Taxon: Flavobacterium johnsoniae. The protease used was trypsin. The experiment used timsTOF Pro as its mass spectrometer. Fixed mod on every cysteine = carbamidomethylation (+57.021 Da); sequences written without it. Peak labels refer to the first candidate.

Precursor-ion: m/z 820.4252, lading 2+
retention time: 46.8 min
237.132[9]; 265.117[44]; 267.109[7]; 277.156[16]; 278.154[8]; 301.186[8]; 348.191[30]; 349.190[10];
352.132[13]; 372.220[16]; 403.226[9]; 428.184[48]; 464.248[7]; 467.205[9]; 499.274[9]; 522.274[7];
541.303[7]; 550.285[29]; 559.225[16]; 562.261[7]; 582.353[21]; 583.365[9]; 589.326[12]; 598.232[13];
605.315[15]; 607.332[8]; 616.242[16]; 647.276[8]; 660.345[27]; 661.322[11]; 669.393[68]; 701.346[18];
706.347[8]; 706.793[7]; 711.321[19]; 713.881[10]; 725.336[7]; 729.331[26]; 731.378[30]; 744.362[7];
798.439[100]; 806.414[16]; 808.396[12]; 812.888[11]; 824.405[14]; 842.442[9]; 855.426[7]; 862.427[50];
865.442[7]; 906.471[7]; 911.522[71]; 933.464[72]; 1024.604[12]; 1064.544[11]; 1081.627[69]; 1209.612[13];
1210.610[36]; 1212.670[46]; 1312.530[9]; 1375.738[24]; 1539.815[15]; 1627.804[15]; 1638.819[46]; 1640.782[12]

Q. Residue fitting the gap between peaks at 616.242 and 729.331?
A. The peaks are 113.089 apart, matching leucine or isoleucine (L/I) with residue mass 113.084.

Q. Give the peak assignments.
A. 301.186 -> y3 +GPK; 372.220 -> y4 +A; 582.353 -> y6 +PI; 669.393 -> y7 +S; 798.439 -> y8 +E; 911.522 -> y9 +L; 1024.604 -> y10 +L; 1081.627 -> y11 +G; 1212.670 -> y12 +M; 1375.738 -> y13 +Y; 265.117 -> b2 +TY; 428.184 -> b3 +Y; 559.225 -> b4 +M; 616.242 -> b5 +G; 729.331 -> b6 +L; 598.232 -> b5-H2O; 711.321 -> b6-H2O; 824.405 -> b7-H2O; 352.132 -> internal YMG

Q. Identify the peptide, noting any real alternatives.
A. TYYMGLLESPIAGPK (secure)

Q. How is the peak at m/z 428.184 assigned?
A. The peak at m/z 428.184 is the ion b3, which here means the first 3 residues (TYY), charge 1+.

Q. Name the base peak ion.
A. The peak at m/z 798.439 is the ion y8, which here means the last 8 residues (ESPIAGPK), charge 1+.

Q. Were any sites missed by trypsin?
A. No missed sites.

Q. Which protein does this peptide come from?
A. Biopolymer transporter ExbD (Fjoh_0491, A5FMP2), residues 89 to 103.